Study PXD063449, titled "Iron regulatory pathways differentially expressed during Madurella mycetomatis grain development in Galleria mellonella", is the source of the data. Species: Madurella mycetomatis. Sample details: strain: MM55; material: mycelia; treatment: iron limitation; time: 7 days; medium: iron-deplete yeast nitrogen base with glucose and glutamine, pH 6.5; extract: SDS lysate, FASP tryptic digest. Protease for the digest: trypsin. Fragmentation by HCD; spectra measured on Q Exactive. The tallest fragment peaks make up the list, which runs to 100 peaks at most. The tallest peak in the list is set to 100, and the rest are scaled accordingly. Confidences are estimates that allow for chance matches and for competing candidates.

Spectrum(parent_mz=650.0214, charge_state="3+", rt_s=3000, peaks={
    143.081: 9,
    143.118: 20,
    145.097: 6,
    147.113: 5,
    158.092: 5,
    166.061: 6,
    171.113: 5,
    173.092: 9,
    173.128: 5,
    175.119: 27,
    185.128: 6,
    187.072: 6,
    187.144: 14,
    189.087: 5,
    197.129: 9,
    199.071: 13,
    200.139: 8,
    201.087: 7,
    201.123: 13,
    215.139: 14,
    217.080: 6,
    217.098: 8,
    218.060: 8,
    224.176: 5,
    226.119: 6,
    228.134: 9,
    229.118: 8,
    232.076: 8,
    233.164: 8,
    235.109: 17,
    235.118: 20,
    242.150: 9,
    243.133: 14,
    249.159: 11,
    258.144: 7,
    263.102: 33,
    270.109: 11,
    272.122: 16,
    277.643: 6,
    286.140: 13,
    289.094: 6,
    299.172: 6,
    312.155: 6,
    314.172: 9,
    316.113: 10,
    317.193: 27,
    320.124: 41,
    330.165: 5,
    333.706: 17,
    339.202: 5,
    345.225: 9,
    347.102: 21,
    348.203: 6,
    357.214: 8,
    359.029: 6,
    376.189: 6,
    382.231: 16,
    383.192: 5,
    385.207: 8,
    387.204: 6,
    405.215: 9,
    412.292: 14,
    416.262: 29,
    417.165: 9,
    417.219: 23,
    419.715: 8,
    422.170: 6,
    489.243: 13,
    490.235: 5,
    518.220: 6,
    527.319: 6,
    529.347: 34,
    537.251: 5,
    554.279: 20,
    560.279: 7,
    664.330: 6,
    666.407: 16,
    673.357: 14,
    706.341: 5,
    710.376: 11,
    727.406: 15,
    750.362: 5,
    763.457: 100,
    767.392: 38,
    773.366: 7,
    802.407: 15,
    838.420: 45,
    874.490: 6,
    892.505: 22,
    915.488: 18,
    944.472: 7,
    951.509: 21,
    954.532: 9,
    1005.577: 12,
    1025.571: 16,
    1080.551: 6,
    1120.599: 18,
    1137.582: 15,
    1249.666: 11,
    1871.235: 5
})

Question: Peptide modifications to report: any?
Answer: Nope.

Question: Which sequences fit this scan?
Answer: GLKLDTAEDLEPHIAGLR
ID confidence: high, 99%

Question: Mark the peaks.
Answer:
- a2, 143.118
- y1-NH3, 158.092
- b2, 171.113
- y1, 175.119
- internal IAG, 242.150
- internal LDT-H2O, 312.155
- internal AED, 316.113
- internal LDT, 330.165
- y6^2, 333.706
- y3, 345.225
- internal PHI, 348.203
- internal KLD, 357.214
- y7^2, 382.231
- b4, 412.292
- y4, 416.262
- b5, 527.319
- y5, 529.347
- y6, 666.407
- y7, 763.457
- y8-H2O, 874.490
- y8, 892.505
- y9, 1005.577
- y10, 1120.599
- y11, 1249.666

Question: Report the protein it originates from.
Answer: Ran GTPase-activating protein 1 (MMYC01_202623, A0A175WAI7), residues 14 to 31.

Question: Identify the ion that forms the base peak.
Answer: The ion y7 accounts for m/z 763.457: the last 7 residues (PHIAGLR), charge 1+.

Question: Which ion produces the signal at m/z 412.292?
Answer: m/z 412.292 corresponds to b4, i.e. the first 4 residues (GLKL), charge 1+.

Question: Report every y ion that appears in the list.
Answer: y1, y3, y4, y5, y6, y7, y8, y9, y10 and y11.